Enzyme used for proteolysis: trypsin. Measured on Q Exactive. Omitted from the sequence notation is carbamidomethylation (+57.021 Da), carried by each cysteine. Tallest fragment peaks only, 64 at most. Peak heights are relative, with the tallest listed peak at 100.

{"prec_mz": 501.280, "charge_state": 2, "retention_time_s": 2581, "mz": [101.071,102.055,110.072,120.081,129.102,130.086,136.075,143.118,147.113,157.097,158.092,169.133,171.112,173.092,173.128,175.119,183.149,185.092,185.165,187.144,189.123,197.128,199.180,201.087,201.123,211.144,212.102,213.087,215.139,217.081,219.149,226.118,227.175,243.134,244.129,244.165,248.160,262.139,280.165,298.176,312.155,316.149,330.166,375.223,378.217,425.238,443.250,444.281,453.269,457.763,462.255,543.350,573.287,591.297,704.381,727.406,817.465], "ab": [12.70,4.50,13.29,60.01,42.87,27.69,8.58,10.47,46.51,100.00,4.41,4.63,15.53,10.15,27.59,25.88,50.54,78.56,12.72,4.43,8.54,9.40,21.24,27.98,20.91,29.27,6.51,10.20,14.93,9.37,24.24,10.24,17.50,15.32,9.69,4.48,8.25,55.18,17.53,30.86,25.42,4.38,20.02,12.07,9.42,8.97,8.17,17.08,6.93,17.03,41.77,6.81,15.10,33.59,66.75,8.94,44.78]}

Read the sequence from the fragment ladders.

Precursor (2+) at m/z 501.280: neutral mass 1000.545 Da.

y ladder as read from the C-terminus, with water plus a proton (19.018) as the base:
y1 147.113: +128.095 = K
y2 262.139: +115.026 = D
y3 375.223: +113.084 = L/I
y4 462.255: +87.032 = S
y5 591.297: +129.042 = E
y6 704.381: +113.084 = L/I
y7 817.465: +113.084 = L/I
The last y ion falls 184.09 short of MH+, which corresponds to possibly P + S

The b ladder begins at 1.007 (a proton) and is read from the N-terminus:
b2 185.092: +184.085 = possibly P + S
b3 298.176: +113.084 = L/I

What the steps support is (184.085 Da)LLESLDK; they leave the rest open. Read L as L or I.

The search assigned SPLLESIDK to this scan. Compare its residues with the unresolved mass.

The gap of 184.085 is SP, calculated 184.085.
Whole peptide: calculated 1000.544 Da, measured 1000.545.

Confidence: secure, 99%
Fragment matches:
E immonium: 102.055
y1-H2O: 129.102
y1-NH3: 130.086
y1: 147.113
a2: 157.097
internal SI-CO: 173.128
internal PL-CO: 183.149
b2: 185.092
internal LL-CO: 199.180
internal SI: 201.123
internal PL: 211.144
internal LE-CO: 215.139
internal ES: 217.081
internal LL: 227.175
internal LE: 243.134
y2-H2O: 244.129
y2: 262.139
b3-H2O: 280.165
b3: 298.176
internal LES-H2O: 312.155
internal SID: 316.149
internal LES: 330.166
y3: 375.223
internal LLES: 443.250
internal PLLE: 453.269
y8^2+: 457.763
y4: 462.255
y5-H2O: 573.287
y5: 591.297
y6: 704.381
y7: 817.465